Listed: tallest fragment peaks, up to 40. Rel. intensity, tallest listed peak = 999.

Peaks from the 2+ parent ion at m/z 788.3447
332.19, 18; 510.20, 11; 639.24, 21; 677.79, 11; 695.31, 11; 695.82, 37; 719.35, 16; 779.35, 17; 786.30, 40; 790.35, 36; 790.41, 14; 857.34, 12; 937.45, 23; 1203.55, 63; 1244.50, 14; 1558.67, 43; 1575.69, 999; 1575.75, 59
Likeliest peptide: AN[Deamidated]GEHEFAC[Carbamidomethyl]VQGQK
Conf.: 0.95
Elemental formula: C65H98N20O24S
Error: -2.2 ppm
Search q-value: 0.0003
Measured neutral mass: 1574.675 Da
Assignments: 332.19 [y3], 510.20 [b5], 639.24 [b6], 695.31 [y12 2+], 719.35 [y6], 786.30 [b7], 857.34 [b8], 937.45 [y8], 1203.55 [y10], 1244.50 [b11], 1575.69 [precursor]

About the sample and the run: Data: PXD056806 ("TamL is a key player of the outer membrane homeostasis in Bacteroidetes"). The biological source of the sample is Flavobacterium johnsoniae. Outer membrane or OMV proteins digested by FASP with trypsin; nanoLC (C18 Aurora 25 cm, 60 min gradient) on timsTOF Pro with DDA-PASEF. Recorded for this sample: medium: CYE medium. Digested with trypsin. Acquisition was done on timsTOF Pro.